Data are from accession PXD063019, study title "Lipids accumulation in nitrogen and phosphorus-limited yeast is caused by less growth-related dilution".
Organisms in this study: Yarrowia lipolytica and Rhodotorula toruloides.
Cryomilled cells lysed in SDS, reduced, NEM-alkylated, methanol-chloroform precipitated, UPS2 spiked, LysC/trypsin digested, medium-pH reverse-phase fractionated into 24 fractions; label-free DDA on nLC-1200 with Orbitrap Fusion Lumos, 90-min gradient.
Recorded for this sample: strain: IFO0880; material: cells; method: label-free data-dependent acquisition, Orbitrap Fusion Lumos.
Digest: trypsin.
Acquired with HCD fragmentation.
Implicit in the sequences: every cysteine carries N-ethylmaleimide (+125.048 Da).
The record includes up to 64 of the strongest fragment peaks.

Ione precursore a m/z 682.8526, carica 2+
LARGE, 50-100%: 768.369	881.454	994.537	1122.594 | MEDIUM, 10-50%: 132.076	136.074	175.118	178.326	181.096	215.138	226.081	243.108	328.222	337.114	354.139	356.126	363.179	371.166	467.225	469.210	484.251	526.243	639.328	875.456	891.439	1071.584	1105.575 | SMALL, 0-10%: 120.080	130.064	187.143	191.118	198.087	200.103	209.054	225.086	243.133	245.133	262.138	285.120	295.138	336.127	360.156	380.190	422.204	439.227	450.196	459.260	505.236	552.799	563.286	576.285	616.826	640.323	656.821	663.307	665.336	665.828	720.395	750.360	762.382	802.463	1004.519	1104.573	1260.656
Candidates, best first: {"NQQLLEIYGMR": 0.99}
PTMs: none
Monoisotopic mass: 1363.6918 Da
Precursor error: -0.9 ppm
Explained intensity: 64%
Backbone bonds with an ion: 8 of 10
Residues the ladder does not order: N1-Q2, G9-M10
Ion assignments: imm Y 136.07, y1 175.12, internal LE-CO 215.14, b2-NH3 226.08, b2 243.11, internal LE 243.13, b3-NH3 354.14, y3 363.18, b3 371.17, b4-NH3 467.23, b4 484.25, y4 526.24, y9-H2O++ 552.80, y10-H2O++ 616.83, y5 639.33, y6-H2O 750.36, y6 768.37, y7 881.45, y8 994.54, y9-NH3 1105.58, y9 1122.59